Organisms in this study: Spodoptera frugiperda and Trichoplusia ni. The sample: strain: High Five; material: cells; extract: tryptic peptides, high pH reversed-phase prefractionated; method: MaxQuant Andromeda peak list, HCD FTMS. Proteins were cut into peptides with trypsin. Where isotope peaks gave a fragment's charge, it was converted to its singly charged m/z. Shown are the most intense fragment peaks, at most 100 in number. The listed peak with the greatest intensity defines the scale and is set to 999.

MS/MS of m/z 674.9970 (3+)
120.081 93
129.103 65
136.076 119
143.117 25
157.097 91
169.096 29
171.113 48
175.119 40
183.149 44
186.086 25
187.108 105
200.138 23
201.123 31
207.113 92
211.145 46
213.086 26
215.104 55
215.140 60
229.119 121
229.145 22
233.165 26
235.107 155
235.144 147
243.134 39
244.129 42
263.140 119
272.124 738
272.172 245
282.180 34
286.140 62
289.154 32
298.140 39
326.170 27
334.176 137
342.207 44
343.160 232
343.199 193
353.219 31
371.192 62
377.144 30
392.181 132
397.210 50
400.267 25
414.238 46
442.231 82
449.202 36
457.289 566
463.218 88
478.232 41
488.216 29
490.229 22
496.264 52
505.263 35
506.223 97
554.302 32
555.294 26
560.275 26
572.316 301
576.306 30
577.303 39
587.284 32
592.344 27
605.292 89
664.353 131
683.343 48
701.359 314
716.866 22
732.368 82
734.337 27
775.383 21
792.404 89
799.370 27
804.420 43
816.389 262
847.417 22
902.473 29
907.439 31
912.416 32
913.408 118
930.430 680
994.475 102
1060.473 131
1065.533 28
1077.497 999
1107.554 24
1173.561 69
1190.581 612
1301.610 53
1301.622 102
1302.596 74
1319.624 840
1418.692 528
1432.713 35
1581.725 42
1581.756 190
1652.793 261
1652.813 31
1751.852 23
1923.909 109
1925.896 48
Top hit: VGDVAYVELFNDEN[Deamidated]GKPR
Assignment confidence: 0.99
Calculated mass: 2021.9694 Da | Bond coverage: 17 of 17 | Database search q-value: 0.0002 | Measured neutral mass: 2021.969 Da
Assignments: 175.12 -> y1 +R, 272.17 -> y2 +P, 400.27 -> y3 +K, 457.29 -> y4 +G, 229.15 -> y4++, 572.32 -> y5 +N[Deamidated], 701.36 -> y6 +E, 816.39 -> y7 +D, 930.43 -> y8 +N, 1077.50 -> y9 +F, 1190.58 -> y10 +L, 1319.62 -> y11 +E, 1418.69 -> y12 +V, 1581.76 -> y13 +Y, 1652.79 -> y14 +A, 1751.85 -> y15 +V, 1923.91 -> y17 +GD, 157.10 -> b2 +VG, 272.12 -> b3 +D, 371.19 -> b4 +V, 442.23 -> b5 +A, 605.29 -> b6 +Y, 555.29 -> y5-NH3, 683.34 -> y6-H2O, 912.42 -> y8-H2O, 913.41 -> y8-NH3, 1060.47 -> y9-NH3, 1173.56 -> y10-NH3, 1301.61 -> y11-H2O, 1302.60 -> y11-NH3, 587.28 -> b6-H2O, 129.10 -> a2, 244.13 -> a3, 343.20 -> a4, 414.24 -> a5, 143.12 -> internal-VA-CO, 171.11 -> internal-VA, 187.11 -> internal-DV-CO, 201.12 -> internal-VE-CO, 207.11 -> internal-AY-CO, 215.10 -> internal-DV, 215.14 -> internal-EL-CO, 229.12 -> internal-VE, 235.11 -> internal-AY, 235.14 -> internal-YV-CO, 243.13 -> internal-EL, 263.14 -> internal-YV, 286.14 -> internal-DVA, 334.18 -> internal-VAY, 343.16 -> internal-GDVA, 377.14 -> internal-FND, 392.18 -> internal-YVE, 449.20 -> internal-DVAY, 463.22 -> internal-AYVE, 490.23 -> internal-LFND, 505.26 -> internal-YVEL, 120.08 -> F immonium, 136.08 -> Y immonium